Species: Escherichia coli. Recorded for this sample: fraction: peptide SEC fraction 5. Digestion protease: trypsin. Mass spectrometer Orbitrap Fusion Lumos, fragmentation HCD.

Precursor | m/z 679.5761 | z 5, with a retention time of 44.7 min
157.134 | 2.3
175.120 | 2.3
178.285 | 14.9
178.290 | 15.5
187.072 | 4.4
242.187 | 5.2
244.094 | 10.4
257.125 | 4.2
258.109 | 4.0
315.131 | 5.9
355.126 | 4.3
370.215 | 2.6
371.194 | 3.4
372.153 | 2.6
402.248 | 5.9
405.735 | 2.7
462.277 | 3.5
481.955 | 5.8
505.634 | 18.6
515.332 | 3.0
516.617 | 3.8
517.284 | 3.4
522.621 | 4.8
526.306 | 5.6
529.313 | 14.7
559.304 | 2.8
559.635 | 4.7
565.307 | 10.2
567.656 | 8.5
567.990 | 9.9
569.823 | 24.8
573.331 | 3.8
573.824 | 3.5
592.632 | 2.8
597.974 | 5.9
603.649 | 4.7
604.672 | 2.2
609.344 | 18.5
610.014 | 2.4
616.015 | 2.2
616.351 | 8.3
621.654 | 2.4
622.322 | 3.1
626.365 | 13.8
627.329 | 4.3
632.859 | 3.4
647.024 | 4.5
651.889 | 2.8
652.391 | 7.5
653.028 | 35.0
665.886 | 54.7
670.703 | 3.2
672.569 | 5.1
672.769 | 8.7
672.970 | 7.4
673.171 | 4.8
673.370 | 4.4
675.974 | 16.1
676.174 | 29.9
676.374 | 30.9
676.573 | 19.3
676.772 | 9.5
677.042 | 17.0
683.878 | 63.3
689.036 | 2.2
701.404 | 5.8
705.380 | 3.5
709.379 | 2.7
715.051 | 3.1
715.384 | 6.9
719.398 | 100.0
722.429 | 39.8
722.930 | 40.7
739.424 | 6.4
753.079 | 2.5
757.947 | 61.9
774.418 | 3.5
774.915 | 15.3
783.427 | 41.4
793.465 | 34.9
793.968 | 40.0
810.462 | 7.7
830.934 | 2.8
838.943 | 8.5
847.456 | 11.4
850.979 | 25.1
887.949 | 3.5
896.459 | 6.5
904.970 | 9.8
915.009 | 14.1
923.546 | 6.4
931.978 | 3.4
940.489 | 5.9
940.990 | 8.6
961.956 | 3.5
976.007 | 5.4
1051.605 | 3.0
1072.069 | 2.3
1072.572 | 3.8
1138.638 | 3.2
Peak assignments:
mz,ion
175.120,y1 +R
402.248,y4 +GGL
515.332,y5 +I
652.391,y6 +H
739.424,y7 +S
370.215,y7++
810.462,y8 +A
405.735,y8++
923.546,y9 +L
462.277,y9++
1051.605,y10 +Q
526.306,y10++
1138.638,y11 +S
569.823,y11++
626.365,y12++ +L
683.878,y13++ +D
719.398,y14++ +A
783.427,y15++ +Q
522.621,y15+++
847.456,y16++ +Q
565.307,y16+++
904.970,y17++ +D
603.649,y17+++
940.489,y18++ +A
627.329,y18+++
976.007,y19++ +A
517.284,b10++
573.824,b11++ +L
609.344,b12++ +A
665.886,b13++ +I
722.429,b14++ +L
481.955,b14+++
757.947,b15++ +A
505.634,b15+++
793.465,b16++ +A
529.313,b16+++
850.979,b17++ +D
567.656,b17+++
915.009,b18++ +Q
653.028,b19+++ +Q
1072.069,b21++ +AD
715.051,b21+++
774.418,y15-H2O++
774.915,y15-NH3++
838.943,y16-NH3++
896.459,y17-NH3++
931.978,y18-NH3++
675.974,parent-H2O^5
676.174,parent-NH3^5
187.072,int. AD
244.094,int. DQ
257.125,int. QQ
258.109,int. AAD
315.131,int. ADQ
371.194,int. LAAD
372.153,int. DQQ
567.990,b17+++ isotope
676.374,parent-NH3^5 isotope
676.573,parent-NH3^5 2nd isotope
676.772,parent-NH3^5 3rd isotope
715.384,b21+++ isotope
722.930,b14++ isotope
793.968,b16++ isotope
940.990,y18++ isotope
1072.572,b21++ isotope
Candidate: VKGNGVNQHVLAILAADQQADLSQLASHIGGLR (confident, 99%)
Calculated mass: 3392.8277 Da | From protein: Multifunctional Ser/Thr-tRNA deacylase ProXp-y (proXp-y, P64484) | Location: 58-90 | Observed mass: 3392.844 Da | Residues whose order the peaks leave open: V1-V10, G30-L32